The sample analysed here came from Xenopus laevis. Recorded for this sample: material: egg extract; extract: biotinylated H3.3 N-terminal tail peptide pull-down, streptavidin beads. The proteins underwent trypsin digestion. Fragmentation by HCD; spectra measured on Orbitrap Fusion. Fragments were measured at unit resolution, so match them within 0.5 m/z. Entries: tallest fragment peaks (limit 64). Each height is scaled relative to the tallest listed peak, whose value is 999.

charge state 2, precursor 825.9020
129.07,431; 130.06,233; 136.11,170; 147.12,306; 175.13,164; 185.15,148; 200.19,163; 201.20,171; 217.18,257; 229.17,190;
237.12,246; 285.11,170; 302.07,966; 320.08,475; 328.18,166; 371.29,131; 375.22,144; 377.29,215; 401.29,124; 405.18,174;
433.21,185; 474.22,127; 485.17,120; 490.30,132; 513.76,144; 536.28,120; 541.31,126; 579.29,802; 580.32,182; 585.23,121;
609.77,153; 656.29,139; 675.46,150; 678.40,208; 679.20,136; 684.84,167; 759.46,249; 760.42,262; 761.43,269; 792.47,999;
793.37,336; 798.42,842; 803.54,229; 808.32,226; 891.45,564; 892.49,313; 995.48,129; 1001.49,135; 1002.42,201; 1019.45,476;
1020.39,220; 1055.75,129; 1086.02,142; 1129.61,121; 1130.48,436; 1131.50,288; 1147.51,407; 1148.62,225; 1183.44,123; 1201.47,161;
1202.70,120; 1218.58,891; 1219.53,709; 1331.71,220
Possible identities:
  STMIAQQVNVSDTEK (confidence 99%)
Chemical formula: C67H115N19O27S
Monoisotopic mass: 1649.7931 Da
Precursor mass error: -2.2 ppm
Bonds covered: 10 of 14
Measured neutral mass: 1649.789 Da
Ion assignments: 129.07 [y1-H2O] | 147.12 [y1] | 302.07 [b3-H2O] | 320.08 [b3] | 377.29 [y3] | 405.18 [a4] | 433.21 [b4] | 474.22 [y4-H2O] | 579.29 [y5] | 580.32 [y5+i] | 609.77 [y11^2] | 678.40 [y6] | 760.42 [b7] | 792.47 [y7] | 793.37 [y7+i] | 891.45 [y8] | 892.49 [y8+i] | 1001.49 [y9-H2O] | 1002.42 [y9-NH3] | 1019.45 [y9] | 1020.39 [y9+i] | 1129.61 [y10-H2O] | 1147.51 [y10] | 1148.62 [y10+i] | 1218.58 [y11] | 1219.53 [y11+i] | 1331.71 [y12]